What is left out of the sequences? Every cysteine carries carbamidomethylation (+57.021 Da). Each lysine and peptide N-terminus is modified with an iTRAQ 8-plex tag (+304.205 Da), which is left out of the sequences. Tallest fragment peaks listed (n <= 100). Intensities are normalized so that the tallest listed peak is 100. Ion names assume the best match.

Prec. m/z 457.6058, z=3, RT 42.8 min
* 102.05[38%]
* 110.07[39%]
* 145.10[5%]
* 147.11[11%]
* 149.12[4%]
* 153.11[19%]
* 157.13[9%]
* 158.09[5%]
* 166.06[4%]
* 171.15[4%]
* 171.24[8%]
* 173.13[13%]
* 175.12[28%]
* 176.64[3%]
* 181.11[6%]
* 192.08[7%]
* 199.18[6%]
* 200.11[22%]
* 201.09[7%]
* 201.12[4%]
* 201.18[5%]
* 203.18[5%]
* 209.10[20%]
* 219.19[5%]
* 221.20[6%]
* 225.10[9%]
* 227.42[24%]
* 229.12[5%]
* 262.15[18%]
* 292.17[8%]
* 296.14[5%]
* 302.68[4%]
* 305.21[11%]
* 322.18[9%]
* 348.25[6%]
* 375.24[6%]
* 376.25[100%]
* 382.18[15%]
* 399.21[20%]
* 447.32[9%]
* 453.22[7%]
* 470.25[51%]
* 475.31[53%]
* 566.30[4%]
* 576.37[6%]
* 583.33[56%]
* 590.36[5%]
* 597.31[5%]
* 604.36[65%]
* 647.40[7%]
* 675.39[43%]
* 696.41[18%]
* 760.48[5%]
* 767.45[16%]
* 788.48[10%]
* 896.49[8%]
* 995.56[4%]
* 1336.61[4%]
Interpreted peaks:
175.12 y1+ +R
262.15 y2+ +S
399.21 y3+ +H
200.11 y3++
470.25 y4+ +A
583.33 y5+ +L
292.17 y5++
696.41 y6+ +L
767.45 y7+ +A
896.49 y8+ +E
995.56 y9+ +V
376.25 b1+ +A
475.31 b2+ +V
604.36 b3+ +E
675.39 b4+ +A
788.48 b5+ +L
158.09 y1-NH3+
382.18 y3-NH3+
453.22 y4-NH3+
566.30 y5-NH3+
348.25 a1+
447.32 a2+
576.37 a3+
647.40 a4+
181.11 AH-CO internal
201.09 EA internal
201.12 VE-CO internal
209.10 AH internal
225.10 HS internal
229.12 VE internal
296.14 AHS internal
322.18 LAH internal
102.05 immonium E
110.07 immonium H
305.21 intact tag
Proposed peptides:
* AVEALLAHSR (confidence 99%)
Modified residues: only the fixed ones; Explained intensity: 82%; Observed mass: 1369.796 Da; Residues whose order the peaks leave open: none

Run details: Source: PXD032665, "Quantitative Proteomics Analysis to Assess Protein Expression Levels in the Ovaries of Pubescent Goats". The biological source of the sample is Capra hircus. Sample conditions: strain: Anhui white goat; material: ovary; itraq mix: prepubertal and pubertal ovaries. Digest: trypsin. The peptides were measured on Q Exactive HF.